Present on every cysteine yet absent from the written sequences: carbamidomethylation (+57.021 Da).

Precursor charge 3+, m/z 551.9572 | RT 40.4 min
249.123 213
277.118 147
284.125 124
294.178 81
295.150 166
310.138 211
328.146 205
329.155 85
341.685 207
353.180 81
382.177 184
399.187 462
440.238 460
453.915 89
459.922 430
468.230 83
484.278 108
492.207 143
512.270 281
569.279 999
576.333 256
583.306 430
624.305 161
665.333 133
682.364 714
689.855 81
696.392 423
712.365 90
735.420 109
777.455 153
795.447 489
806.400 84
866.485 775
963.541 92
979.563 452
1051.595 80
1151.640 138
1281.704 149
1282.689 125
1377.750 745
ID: FEPETALALIEQHR
Certainty: very high, 99%
Calculated monoisotopic mass: 1652.8522 Da
Intensity explained: 72%
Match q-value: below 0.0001
From protein: Long-chain-fatty-acid--CoA ligase (CCNA_00993, A0A0H3C678)
Organism: Caulobacter vibrioides
Measured neutral mass: 1652.850 Da
Order not shown by the fragments: F1-E2, P3-E4, T5-A6, Q12-R14
Peaks accounted for: {"a2": 249.123, "b2": 277.118, "y2-NH3": 295.150, "y5++": 341.685, "internal PETA": 399.187, "y3": 440.238, "y12+++": 459.922, "internal LIEQ": 484.278, "internal PETAL": 512.270, "y4": 569.279, "y10++": 576.333, "internal PETALA": 583.306, "y5-NH3": 665.333, "y5": 682.364, "y6": 795.447, "y7": 866.485, "y8": 979.563, "y12": 1377.750}

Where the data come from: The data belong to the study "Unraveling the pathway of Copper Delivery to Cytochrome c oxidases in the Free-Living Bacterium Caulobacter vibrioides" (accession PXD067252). This one is from Caulobacter vibrioides NA1000. The sample: strain: NA1000; material: whole cells. Peptides were generated by digestion with trypsin. MS instrument: timsTOF Pro.